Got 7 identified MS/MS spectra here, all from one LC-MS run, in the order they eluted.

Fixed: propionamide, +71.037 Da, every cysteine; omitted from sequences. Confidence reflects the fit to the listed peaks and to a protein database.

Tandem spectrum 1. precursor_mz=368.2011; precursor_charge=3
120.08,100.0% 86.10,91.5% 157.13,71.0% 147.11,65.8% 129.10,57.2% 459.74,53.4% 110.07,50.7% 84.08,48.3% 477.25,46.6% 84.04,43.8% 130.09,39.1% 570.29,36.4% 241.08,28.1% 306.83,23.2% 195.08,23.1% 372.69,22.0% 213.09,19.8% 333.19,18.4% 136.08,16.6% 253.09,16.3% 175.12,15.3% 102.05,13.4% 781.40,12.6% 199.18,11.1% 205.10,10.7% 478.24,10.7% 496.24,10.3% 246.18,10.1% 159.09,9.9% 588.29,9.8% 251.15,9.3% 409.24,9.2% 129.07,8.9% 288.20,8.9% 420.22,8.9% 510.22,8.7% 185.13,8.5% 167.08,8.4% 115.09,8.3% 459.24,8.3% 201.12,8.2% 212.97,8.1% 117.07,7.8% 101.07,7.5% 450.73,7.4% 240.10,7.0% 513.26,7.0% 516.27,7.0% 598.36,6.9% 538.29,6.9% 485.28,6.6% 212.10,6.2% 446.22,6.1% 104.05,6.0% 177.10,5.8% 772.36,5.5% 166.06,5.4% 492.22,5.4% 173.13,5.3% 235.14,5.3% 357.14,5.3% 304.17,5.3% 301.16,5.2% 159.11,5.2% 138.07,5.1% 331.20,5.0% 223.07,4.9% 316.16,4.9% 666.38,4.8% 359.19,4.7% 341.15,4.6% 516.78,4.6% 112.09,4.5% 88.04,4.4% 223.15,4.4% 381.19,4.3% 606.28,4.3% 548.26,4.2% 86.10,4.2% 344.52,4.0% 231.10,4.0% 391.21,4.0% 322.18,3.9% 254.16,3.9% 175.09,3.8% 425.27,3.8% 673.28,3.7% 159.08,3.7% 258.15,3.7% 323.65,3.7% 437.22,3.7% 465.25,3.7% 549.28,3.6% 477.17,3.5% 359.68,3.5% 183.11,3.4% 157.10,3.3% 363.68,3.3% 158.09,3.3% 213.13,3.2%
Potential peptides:
  AIHDKEYVK (secure)
Mods: none | Monoisotopic mass: 1101.5819 Da | Explained intensity: 49% | From protein: Alpha-aminoadipic semialdehyde synthase, mitochondrial (AASS, A8E657) | Species: Bos taurus | Precursor neutral mass: 1101.581 Da
Assigned peaks: imm(E-H2O) at 84.04, imm(K-NH3) at 84.08, imm(L/I) at 86.10, imm(D) at 88.04, imm(E) at 102.05, imm(H) at 110.07, y1-H2O at 129.10, y1-NH3 at 130.09, imm(Y) at 136.08, y1 at 147.11, a2 at 157.13, b2 at 185.13, y2 at 246.18, y7^3 at 306.83, b3 at 322.18, y8^3 at 344.52, internal HDK at 381.19, y6^2 at 391.21, y3 at 409.24, b4 at 437.22, y7-H2O^2 at 450.73, y7^2 at 459.74, y8^2 at 516.27, y4 at 538.29, y5 at 666.38, y6 at 781.40

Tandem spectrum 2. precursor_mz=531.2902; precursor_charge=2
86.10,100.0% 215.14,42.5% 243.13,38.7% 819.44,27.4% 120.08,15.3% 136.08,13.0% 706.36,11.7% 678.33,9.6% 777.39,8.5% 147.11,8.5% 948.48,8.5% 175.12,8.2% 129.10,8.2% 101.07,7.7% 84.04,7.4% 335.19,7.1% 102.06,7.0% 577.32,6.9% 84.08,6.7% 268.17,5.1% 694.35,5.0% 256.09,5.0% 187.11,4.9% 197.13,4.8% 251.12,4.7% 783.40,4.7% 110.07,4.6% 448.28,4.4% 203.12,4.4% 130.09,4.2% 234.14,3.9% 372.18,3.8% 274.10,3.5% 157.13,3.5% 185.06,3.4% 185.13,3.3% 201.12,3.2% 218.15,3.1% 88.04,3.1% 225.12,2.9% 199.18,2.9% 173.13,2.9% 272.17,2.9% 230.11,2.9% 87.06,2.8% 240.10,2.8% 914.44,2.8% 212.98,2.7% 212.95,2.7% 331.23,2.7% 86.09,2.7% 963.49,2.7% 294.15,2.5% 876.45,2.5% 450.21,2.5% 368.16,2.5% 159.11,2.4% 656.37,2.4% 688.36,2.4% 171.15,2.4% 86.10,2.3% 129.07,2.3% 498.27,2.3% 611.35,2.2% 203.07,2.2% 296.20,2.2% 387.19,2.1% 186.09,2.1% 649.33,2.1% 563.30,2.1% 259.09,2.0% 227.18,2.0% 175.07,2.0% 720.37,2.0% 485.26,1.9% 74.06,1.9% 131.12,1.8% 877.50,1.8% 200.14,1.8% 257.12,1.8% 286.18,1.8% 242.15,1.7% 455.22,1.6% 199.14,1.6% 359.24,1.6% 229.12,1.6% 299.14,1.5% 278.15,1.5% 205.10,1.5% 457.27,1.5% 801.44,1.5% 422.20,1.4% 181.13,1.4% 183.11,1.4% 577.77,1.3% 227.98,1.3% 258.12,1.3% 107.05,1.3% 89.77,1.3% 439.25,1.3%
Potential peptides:
  IEIEELTSK (secure)
Mods: none | Monoisotopic mass: 1060.5652 Da | Explained intensity: 56% | From protein: Golgin A4 (GOLGA4, A0A3Q1N365) | Species: Bos taurus | Precursor neutral mass: 1060.566 Da
Assigned peaks: imm(T) at 74.06, imm(E-H2O) at 84.04, imm(K-NH3) at 84.08, imm(L/I) at 86.10, imm(E) at 102.06, y1-H2O at 129.10, y1-NH3 at 130.09, y1 at 147.11, a2 at 215.14, b2-H2O at 225.12, y2 at 234.14, b2 at 243.13, internal EE at 259.09, y3 at 335.19, internal EIE at 372.18, y4 at 448.28, a4 at 457.27, b4 at 485.26, y5 at 577.32, y6-H2O at 688.36, y6 at 706.36, y7 at 819.44, y8 at 948.48

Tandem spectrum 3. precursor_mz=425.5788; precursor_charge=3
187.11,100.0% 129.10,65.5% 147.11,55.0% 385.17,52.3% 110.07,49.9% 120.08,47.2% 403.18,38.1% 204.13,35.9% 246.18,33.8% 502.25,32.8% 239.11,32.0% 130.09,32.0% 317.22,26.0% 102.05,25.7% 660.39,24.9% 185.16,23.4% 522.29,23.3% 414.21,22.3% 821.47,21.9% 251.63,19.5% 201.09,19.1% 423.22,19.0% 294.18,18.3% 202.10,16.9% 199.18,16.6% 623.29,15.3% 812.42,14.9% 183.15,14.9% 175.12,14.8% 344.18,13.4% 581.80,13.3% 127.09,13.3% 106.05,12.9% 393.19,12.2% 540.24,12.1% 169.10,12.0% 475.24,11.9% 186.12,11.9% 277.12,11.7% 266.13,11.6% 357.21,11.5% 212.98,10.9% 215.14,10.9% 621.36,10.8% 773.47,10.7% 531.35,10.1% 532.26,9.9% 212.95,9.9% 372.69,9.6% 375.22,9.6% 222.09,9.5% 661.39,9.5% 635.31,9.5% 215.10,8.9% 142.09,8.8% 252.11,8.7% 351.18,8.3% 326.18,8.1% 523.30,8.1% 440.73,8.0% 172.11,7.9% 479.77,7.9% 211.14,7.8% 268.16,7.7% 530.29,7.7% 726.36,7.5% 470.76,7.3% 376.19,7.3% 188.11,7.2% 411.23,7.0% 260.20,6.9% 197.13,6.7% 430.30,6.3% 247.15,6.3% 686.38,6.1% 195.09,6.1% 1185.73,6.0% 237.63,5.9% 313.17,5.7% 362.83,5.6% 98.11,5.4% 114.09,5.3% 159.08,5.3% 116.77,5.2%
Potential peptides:
  HQHVIETLIGK (secure)
Mods: none | Monoisotopic mass: 1273.7143 Da | Explained intensity: 51% | From protein: T-complex protein 1 subunit epsilon (CCT5, F1MWD3) | Species: Bos taurus | Precursor neutral mass: 1273.715 Da
Assigned peaks: imm(E) at 102.05, imm(H) at 110.07, y1-H2O at 129.10, y1-NH3 at 130.09, y1 at 147.11, y2-H2O at 186.12, y2-NH3 at 187.11, y2-NH3 M+1 at 188.11, internal TL-H2O at 197.13, b3^2 at 202.10, y2 at 204.13, internal TL at 215.14, b4^2 at 251.63, b2 at 266.13, y3 at 317.22, internal IET at 344.18, b6^2 at 372.69, b3-H2O at 385.17, b3 at 403.18, b7-H2O^2 at 414.21, b7^2 at 423.22, y4 at 430.30, b4 at 502.25, y5 at 531.35, y6 at 660.39, y7 at 773.47

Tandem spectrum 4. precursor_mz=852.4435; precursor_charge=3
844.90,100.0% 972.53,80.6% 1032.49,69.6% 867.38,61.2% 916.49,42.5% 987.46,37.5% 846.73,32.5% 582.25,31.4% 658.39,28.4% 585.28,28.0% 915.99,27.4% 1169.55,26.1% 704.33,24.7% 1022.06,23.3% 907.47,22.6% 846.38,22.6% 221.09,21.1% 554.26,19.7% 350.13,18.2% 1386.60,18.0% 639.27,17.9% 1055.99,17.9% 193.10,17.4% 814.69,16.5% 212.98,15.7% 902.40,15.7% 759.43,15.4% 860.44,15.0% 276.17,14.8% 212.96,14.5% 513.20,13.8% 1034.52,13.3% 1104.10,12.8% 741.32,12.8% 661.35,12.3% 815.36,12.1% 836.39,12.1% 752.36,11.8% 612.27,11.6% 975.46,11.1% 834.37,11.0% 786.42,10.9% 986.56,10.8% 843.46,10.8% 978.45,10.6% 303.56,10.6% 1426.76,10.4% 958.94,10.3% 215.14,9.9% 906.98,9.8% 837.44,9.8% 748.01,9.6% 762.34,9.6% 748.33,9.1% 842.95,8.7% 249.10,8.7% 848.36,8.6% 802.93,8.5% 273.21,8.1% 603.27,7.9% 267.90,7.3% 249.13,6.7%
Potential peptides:
  GYEYVLEPSPVPLPLDRPQETR (probable)
Mods: none | Monoisotopic mass: 2554.3068 Da | Explained intensity: 28% | From protein: RCC1-like G exchanging factor-like protein (RCC1L, A0AAA9SWQ5) | Species: Bos taurus | Precursor neutral mass: 2554.309 Da
Assigned peaks: a2 at 193.10, b2 at 221.09, y2 at 276.17, b3 at 350.13, b4 at 513.20, b5 at 612.27, y13^2 at 759.43, y6 at 786.42, y14^2 at 802.93, y15-NH3^2 at 842.95, y16-H2O^2 at 906.98, y16-NH3^2 at 907.47, y16^2 at 915.99, y16^2 M+1 at 916.49, y17^2 at 972.53, y18^2 at 1022.06

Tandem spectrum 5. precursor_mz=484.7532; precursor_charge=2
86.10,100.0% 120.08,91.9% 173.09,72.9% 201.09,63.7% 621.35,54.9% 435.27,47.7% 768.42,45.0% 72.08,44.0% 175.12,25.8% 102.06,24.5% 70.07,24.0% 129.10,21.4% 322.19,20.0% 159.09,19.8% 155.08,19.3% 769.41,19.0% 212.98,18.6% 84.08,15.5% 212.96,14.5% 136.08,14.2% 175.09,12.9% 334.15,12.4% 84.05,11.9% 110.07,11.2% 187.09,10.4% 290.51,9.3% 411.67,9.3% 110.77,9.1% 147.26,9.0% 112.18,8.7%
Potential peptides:
  AEFWLFR (secure)
Mods: none | Monoisotopic mass: 967.4916 Da | Explained intensity: 69% | From protein: UDP-glucuronosyltransferase (LOC100138004, E1BBB3) | Species: Bos taurus | Precursor neutral mass: 967.492 Da
Assigned peaks: imm(E-H2O) at 84.05, imm(L/I) at 86.10, imm(E) at 102.06, imm(F) at 120.08, imm(W) at 159.09, a2 at 173.09, y1 at 175.12, b2 at 201.09, y2 at 322.19, internal FW at 334.15, y3 at 435.27, y4 at 621.35, y5 at 768.42

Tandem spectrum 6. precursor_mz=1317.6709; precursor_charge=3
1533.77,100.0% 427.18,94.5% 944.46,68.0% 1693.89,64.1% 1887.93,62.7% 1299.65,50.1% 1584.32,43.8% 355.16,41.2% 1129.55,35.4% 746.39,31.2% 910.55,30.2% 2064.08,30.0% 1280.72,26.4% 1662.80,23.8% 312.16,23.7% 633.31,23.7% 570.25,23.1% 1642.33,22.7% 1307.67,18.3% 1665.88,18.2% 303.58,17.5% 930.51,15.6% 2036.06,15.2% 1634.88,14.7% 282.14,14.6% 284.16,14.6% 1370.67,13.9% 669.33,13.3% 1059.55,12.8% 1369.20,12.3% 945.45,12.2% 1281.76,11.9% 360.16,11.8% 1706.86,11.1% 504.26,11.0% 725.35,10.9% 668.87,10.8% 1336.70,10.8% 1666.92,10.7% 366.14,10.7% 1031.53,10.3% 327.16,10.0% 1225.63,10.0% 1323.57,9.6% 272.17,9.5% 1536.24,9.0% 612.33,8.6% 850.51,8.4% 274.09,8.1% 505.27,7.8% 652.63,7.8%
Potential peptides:
  [-17.0265]-QVFPDVDPGYLRPLIPTTAPQEPETFEAIIEDIEK (probable)
Mods: cyclisation to pyroglutamate on the N-terminus | Monoisotopic mass: 3949.9877 Da | Explained intensity: 65% | From protein: Aromatic-L-amino-acid decarboxylase (DDC, P27718) | Species: Bos taurus | Precursor neutral mass: 3949.991 Da
Assigned peaks: internal PDV at 312.16, internal PQE at 355.16, internal FPD at 360.16, internal PDVD at 427.18, y4 at 504.26, b5 at 570.25, y5 at 633.31, b6 at 669.33, y6 at 746.39, y8 at 930.51, y16^2 at 944.46, y9 at 1059.55, y20^2 at 1129.55, y11 at 1307.67, y24^2 at 1369.20, b12 at 1370.67, y13 at 1533.77, y28^2 at 1584.32, y14 at 1662.80, b15 at 1693.89, y16 at 1887.93, b19 at 2064.08

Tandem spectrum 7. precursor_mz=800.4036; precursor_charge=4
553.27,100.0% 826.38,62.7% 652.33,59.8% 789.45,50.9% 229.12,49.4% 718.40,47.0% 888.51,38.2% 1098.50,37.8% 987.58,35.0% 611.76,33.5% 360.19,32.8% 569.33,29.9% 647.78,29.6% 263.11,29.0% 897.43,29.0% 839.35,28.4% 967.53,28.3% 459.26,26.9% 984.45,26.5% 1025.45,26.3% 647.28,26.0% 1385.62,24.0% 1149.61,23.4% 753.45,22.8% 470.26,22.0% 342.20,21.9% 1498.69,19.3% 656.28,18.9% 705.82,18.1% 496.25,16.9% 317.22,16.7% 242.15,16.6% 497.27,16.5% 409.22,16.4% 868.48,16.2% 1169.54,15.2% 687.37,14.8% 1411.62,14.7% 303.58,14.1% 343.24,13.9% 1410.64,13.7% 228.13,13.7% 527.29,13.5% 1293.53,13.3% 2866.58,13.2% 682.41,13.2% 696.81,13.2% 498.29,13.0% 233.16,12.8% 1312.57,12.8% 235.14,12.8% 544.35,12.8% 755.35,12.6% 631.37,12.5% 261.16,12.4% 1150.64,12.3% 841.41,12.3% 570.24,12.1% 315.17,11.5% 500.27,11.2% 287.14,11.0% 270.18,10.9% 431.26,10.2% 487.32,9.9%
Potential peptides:
  DILQVLADVFGAPVYVIDTANSACVGSAYR (probable)
Mods: only the fixed ones | Monoisotopic mass: 3197.6067 Da | Explained intensity: 50% | From protein: Xylulose kinase (XYLB, Q3SYZ6) | Species: Bos taurus | Precursor neutral mass: 3197.585 Da
Assigned peaks: internal QV at 228.13, b2 at 229.12, internal LQ at 242.15, internal TAN at 287.14, b3 at 342.20, internal PVY at 360.19, y3 at 409.22, internal PVYV at 459.26, b4 at 470.26, y4 at 496.25, y5 at 553.27, b5 at 569.33, y6 at 652.33, b6 at 682.41, internal PVYVID at 687.37, b7 at 753.45, y7 at 826.38, b8 at 868.48, y8 at 897.43, b9 at 967.53, y9 at 984.45, y10 at 1098.50, y11 at 1169.54, y13 at 1385.62, y14 at 1498.69

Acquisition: The specimen is from Bos taurus. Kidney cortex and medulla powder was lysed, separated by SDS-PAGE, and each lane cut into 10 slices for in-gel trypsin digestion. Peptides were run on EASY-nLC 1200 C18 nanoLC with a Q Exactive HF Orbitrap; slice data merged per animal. The sample: strain: German Holstein; material: kidney cortex and medulla; medium: total mixed ration, 15% crude protein. Protein digestion was performed with trypsin. For these measurements the instrument was Q Exactive HF.